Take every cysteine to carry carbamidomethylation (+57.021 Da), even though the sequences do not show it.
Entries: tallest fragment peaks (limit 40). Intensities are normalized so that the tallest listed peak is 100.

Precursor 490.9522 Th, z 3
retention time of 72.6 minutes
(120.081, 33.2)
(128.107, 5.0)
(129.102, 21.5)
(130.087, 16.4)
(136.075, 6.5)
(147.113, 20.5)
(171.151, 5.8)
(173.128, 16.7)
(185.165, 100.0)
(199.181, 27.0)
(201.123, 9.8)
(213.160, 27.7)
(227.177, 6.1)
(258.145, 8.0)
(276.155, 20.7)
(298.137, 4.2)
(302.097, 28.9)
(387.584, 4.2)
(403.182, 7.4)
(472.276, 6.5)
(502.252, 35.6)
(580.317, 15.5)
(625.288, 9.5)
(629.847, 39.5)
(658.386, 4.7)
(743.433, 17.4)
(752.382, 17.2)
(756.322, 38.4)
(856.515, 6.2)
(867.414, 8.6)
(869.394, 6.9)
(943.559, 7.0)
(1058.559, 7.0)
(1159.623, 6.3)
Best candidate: LVVTDSIKLPEEK (prob. 0.65); or VIVTDSIKLPEEK (prob. 0.35)
The evidence is split between these peptides.
Fragment ions for the leading candidate: y1 (147.11); y2 (276.16); y4 (502.25); y6 (743.43); y8 (943.56); y8^2+ (472.28); y9 (1058.56); y10 (1159.62); y10^2+ (580.32); y11^2+ (629.85); b2 (213.16); b8 (856.52); y1-H2O (129.10); y1-NH3 (130.09); y2-H2O (258.15); a2 (185.17); int(VT-CO) (173.13); int(VT) (201.12); int(VTDS) (403.18)

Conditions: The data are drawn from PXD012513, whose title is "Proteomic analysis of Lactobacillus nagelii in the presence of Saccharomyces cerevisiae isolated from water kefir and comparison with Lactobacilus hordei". Experimental condition: organism: Liquorilactobacillus hordei; strain: TMW 1.1822; material: whole culture cells; treatment: none (single culture); time: 10 hour; medium: water kefir medium. Proteins were subjected to digestion with trypsin. Fragmentation was carried out by HCD, with Q Exactive HF as the instrument.